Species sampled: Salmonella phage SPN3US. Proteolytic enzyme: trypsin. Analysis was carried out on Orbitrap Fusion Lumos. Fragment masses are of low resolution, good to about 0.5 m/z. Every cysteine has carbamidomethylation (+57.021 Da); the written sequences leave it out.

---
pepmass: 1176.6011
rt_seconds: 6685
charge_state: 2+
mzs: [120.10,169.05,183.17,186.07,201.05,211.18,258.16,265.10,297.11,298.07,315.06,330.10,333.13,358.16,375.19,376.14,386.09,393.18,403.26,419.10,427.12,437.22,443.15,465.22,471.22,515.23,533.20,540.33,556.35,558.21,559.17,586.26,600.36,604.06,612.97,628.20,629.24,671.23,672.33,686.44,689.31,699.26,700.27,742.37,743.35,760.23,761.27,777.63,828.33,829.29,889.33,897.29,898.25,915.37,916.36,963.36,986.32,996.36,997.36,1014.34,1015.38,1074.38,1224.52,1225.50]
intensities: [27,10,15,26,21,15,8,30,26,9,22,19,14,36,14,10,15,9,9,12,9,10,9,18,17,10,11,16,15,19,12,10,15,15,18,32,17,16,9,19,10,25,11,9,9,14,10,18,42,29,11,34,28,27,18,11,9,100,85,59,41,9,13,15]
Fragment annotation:
y2 +FV: 265.10
y3 +Q: 393.18
b4: 465.22
b5 +Y: 628.20
b6 +A: 699.26
b7 +E: 828.33
b8 +S: 915.37
b9 +V: 1014.34
b12^2 +PIF: 686.44
y3-18: 375.19
y9-18: 963.36
b8-18: 897.29
b9-18: 996.36
a4: 437.22
a5: 600.36
a6: 671.23
b11 or y11-17: 1224.52
imm. F: 120.10
b5+i: 629.24
b6+i: 700.27
b8+i: 916.36
b9+i: 1015.38
Proposed sequence: LLTHYAESVPIFLSMAEGQFV
Confidence in the match: very high, 99%
Other possibilities: none found
Modifications: none
Monoisotopic mass: 2351.1872 Da
Explained intensity: 46%
Backbone bonds with an ion: 9 of 20
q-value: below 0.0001
Organism: Salmonella phage
Precursor neutral mass: 2351.188 Da
Order not shown by the fragments: L1-H4, P10-F12, L13-G18, F20-V21